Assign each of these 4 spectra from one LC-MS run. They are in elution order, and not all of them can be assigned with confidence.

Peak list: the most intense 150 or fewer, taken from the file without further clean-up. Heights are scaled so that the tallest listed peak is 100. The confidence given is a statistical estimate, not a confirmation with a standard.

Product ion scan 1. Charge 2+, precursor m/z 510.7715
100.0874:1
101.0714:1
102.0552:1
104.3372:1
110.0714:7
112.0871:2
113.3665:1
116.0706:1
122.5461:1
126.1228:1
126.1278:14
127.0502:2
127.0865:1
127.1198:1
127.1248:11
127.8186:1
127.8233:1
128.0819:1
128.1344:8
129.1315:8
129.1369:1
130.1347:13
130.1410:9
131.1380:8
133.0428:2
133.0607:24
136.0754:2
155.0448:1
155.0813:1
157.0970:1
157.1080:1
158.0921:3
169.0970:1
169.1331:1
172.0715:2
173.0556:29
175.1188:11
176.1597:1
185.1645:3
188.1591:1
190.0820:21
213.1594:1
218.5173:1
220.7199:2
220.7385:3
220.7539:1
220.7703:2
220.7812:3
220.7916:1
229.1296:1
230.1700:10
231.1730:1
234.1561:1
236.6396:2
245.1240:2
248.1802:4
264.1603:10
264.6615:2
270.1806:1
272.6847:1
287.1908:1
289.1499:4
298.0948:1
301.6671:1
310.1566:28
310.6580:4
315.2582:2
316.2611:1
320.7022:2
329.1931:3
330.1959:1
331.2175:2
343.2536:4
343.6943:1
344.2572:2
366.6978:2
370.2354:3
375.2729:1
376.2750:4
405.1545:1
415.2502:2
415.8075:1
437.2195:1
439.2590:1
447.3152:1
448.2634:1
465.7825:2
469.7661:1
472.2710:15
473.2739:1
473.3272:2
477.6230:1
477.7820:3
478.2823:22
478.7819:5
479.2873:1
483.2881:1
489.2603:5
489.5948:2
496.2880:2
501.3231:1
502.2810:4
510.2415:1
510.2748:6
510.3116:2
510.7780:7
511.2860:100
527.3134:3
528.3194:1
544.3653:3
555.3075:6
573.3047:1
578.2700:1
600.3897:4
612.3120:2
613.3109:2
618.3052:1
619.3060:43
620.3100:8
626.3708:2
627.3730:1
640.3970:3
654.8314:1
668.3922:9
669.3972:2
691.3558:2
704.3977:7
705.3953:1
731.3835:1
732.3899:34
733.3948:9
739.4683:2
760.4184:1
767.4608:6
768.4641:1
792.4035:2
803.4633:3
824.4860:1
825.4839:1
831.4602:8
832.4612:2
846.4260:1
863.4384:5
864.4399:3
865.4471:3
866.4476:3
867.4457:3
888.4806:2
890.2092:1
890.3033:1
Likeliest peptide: (tmt)-GQGM(ox)LVGN
Confidence: 0.99
Other contenders: none
Molecular formula: C39[13C]4H74N11[15N]O14S
Monoisotopic mass: 1019.5273 Da
Precursor error: +1.2 ppm
Residues whose order the peaks leave open: none
Peak identities:
619.31,b4
732.39,b5
173.06,y2-NH3
133.06,y1
190.08,y2
472.27,b3
126.13,reporter ion
130.13,reporter ion
127.12,reporter ion
230.17,tag ion
130.14,reporter ion
668.39,b5-CH4SO
733.39,b5+i
620.31,b4+i
128.13,reporter ion
831.46,b6
131.14,reporter ion
129.13,reporter ion
704.40,a5
767.46,b6-CH4SO
555.31,b4-CH4SO
289.15,y3
185.16,int. LV-CO
803.46,a6
415.25,b2
669.40,b5-CH4SO+i
888.48,b7
832.46,b6+i
172.07,y2-H2O
824.49,b7-CH4SO
768.46,b6-CH4SO+i
287.19,b1
213.16,int. LV
126.12,reporter ion
129.14,reporter ion
705.40,a5+i
270.18,int. LVG
473.27,b3+i
157.10,int. VG
825.48,b7-CH4SO+i
231.17,tag ion+i
127.12,reporter ion
101.07,immonium Q

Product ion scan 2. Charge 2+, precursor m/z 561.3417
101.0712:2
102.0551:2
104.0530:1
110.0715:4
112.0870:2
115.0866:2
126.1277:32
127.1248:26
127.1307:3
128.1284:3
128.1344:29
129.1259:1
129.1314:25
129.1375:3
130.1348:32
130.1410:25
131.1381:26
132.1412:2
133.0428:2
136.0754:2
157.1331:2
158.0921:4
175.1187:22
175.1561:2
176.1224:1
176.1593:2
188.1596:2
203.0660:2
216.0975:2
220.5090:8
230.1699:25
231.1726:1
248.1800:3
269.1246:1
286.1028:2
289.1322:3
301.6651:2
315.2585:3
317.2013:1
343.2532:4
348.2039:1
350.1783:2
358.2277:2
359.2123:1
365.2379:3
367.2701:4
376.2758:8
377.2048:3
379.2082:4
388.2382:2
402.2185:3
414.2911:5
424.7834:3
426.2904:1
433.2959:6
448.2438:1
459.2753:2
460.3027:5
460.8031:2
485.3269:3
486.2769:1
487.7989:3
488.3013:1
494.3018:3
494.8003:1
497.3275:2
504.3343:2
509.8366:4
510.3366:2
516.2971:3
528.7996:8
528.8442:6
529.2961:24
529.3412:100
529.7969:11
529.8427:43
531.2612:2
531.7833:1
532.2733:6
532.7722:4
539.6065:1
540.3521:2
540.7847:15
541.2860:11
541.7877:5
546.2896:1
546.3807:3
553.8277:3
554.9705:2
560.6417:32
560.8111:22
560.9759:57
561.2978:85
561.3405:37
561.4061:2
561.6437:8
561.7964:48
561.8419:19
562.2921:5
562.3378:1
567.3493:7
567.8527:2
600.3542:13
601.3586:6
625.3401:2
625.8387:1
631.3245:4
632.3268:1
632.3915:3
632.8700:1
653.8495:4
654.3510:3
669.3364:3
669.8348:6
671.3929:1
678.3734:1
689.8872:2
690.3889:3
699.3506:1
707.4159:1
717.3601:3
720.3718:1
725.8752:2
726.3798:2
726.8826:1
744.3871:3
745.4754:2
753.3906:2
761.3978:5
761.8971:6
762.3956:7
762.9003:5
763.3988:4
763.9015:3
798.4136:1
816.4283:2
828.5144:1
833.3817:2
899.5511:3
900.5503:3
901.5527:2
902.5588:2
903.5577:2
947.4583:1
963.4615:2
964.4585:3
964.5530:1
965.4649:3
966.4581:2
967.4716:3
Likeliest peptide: (tmt)-M(ox)LGAAGK(tmt)
Confidence: 0.70
Other contenders: none
Peak identities:
529.34,precursor-CH4SO^2
529.84,precursor-CH4SO^2+i
561.34,precursor^2
130.13,reporter ion
126.13,reporter ion
128.13,reporter ion
131.14,reporter ion
127.12,reporter ion
130.14,reporter ion
230.17,tag ion
129.13,reporter ion
529.30,b3-H2O
376.28,y1
433.30,y2
632.39,y5
127.13,reporter ion
129.14,reporter ion
128.13,reporter ion
377.20,b1
745.48,y6
504.33,y3
132.14,reporter ion+i
426.29,b2-CH4SO
231.17,tag ion+i
104.05,immonium M
129.13,reporter ion

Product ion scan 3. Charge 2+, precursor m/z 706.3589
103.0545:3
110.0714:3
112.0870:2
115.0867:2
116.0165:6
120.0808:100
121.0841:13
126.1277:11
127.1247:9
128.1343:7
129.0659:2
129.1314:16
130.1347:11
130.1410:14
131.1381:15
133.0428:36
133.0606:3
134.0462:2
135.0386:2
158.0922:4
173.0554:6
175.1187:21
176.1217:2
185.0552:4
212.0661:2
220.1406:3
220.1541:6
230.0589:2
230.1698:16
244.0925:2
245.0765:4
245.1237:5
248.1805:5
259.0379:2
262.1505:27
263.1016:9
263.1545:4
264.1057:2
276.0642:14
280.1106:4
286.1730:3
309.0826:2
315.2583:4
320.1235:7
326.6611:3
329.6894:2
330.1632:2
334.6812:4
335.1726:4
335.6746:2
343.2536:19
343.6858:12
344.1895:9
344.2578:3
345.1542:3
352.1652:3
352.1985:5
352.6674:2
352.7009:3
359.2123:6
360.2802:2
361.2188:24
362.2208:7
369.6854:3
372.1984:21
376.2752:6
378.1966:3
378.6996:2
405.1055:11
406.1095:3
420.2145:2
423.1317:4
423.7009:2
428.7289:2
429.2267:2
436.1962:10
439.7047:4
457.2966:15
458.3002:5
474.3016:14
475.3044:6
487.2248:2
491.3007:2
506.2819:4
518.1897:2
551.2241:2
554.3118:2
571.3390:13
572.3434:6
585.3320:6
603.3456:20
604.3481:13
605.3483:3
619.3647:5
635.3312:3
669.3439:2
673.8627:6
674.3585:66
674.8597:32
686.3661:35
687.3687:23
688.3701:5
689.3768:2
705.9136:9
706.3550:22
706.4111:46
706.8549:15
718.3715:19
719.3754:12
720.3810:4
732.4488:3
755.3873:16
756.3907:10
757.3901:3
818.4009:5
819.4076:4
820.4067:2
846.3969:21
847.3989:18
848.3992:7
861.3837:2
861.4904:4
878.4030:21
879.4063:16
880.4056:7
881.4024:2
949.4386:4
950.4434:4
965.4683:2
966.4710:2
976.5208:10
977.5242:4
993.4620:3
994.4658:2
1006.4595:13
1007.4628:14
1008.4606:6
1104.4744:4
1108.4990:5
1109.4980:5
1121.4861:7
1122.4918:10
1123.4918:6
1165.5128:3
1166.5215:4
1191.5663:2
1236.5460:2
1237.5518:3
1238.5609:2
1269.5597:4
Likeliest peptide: (tmt)-EFILEN(deam)M(ox)GGR
Confidence: 0.70
Other contenders: none
Peak identities:
120.08,immonium F
674.36,precursor-CH4SO^2
674.86,precursor-CH4SO^2+i
706.36,precursor^2
372.20,y4-CH4SO
175.12,y1
129.13,reporter ion
230.17,tag ion
131.14,reporter ion
706.85,precursor^2+i
130.14,reporter ion
121.08,immonium F+i
126.13,reporter ion
130.13,reporter ion
436.20,y4
976.52,b6
127.12,reporter ion
128.13,reporter ion
359.21,b1
619.36,b3
861.49,b5
158.09,y1-NH3
977.52,b6+i
506.28,b2
732.45,b4
112.09,immonium R-NH3
551.22,y5
487.22,y5-CH4SO
176.12,y1+i

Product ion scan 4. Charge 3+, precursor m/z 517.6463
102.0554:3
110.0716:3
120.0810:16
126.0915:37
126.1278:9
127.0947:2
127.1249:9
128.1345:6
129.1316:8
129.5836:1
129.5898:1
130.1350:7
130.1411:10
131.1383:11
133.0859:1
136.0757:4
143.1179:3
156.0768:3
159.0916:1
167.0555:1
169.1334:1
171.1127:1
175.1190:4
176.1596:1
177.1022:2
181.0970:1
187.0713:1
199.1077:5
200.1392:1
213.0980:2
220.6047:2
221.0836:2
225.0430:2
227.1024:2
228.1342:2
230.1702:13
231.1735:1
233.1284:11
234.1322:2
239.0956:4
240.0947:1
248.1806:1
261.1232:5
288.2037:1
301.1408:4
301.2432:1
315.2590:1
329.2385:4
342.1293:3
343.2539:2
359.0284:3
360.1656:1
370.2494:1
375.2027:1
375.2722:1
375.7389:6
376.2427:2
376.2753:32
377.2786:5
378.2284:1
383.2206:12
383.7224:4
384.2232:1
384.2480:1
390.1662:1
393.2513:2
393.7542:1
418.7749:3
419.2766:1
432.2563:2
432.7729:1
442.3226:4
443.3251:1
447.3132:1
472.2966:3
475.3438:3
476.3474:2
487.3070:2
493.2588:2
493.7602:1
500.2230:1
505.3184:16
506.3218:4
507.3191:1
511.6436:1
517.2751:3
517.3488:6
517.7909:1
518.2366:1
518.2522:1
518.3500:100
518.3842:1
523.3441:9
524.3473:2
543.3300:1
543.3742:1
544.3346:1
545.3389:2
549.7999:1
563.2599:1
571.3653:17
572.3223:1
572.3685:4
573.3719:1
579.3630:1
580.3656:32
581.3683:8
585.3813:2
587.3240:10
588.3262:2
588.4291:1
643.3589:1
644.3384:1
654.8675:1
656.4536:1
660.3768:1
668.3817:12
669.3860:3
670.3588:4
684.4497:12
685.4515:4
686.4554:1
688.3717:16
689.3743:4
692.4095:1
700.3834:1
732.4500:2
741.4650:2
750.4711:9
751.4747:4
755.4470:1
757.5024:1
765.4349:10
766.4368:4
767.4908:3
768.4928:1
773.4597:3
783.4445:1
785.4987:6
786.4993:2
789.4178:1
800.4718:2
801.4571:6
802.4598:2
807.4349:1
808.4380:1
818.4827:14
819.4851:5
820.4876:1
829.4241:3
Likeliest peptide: (tmt)-VLELTPYEK(tmt) at M+1
Confidence: 0.99
Other contenders: none
Molecular formula: C67[13C]8H122N12[15N]2O20
Monoisotopic mass: 1548.9169 Da
Residues whose order the peaks leave open: none
Peak identities:
376.28,y1
571.37,b3
505.32,y2
230.17,tag ion
684.45,b4
668.38,y3
383.22,y4^2
131.14,reporter ion
130.14,reporter ion
765.43,y4
126.13,reporter ion
127.12,reporter ion
129.13,reporter ion
130.14,reporter ion
128.13,reporter ion
785.50,b5
377.28,y1+i
572.37,b3+i
329.24,b1
442.32,b2
383.72,y4^2+i
685.45,b4+i
136.08,immonium Y
766.44,y4+i
506.32,y2+i
669.39,y3+i
767.49,b5-H2O
102.06,immonium E
786.50,b5+i
487.31,y2-H2O
301.24,a1
757.50,a5
543.37,a3
390.17,int. PYE
656.45,a4
768.49,b5-H2O+i
443.33,b2+i
384.22,y4^2+2i
686.46,b4+2i
231.17,tag ion+i
573.37,b3+2i

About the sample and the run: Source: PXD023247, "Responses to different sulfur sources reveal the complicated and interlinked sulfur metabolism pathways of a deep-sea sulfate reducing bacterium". The sample derives from Oceanidesulfovibrio marinus. Sample conditions: run type: fraction series; strain: CS1; material: cells. Proteolytic enzyme: trypsin. Spectra were acquired by HCD fragmentation; the instrument was Q Exactive Plus.